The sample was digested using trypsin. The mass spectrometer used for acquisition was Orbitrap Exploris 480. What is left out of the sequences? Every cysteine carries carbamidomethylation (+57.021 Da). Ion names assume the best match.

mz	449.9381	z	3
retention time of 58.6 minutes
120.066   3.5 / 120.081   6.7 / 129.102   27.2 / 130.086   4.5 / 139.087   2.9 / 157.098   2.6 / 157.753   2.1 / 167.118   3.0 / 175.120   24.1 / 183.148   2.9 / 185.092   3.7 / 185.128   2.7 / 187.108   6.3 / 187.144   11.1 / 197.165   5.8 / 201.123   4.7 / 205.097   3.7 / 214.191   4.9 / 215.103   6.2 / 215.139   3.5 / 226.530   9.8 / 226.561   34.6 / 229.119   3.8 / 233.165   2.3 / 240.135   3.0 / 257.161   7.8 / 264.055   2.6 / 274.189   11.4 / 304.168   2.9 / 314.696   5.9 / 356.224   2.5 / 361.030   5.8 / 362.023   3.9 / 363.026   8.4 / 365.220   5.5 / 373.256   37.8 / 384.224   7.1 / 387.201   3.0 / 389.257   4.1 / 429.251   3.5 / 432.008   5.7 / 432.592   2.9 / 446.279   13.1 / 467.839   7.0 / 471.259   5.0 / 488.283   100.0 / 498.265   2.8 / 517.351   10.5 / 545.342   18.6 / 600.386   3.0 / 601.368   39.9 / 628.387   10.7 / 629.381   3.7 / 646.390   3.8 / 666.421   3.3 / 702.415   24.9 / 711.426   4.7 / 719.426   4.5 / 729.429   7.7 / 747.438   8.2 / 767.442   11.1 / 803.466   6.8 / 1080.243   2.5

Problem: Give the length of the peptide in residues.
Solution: 12 residues.

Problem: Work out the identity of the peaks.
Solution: 120.081 Imm-F, 129.102 internal GV-CO, 157.098 internal GV, 175.120 y1, 187.108 internal DV-CO, 187.144 internal TL-CO, 201.123 internal VT, 205.097 internal FG, 214.191 a2, 215.103 internal DV, 215.139 internal TL, 229.119 internal LD, 257.161 y2-NH3, 274.189 y2, 304.168 internal FGV, 314.696 b6-H2O^2, 356.224 y3-NH3, 365.220 b7-H2O^2, 373.256 y3, 389.257 b3, 429.251 b4-NH3, 446.279 b4, 471.259 y4-NH3, 488.283 y4, 517.351 a5, 545.342 b5, 601.368 y5, 628.387 b6-H2O, 646.390 b6, 702.415 y6, 729.429 b7-H2O, 747.438 b7, 803.466 y7

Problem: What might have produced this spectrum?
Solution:
1) KIFGVTTLDVVR | 99%

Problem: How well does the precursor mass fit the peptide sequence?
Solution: Expected m/z 449.9380; deviation +0.2 ppm.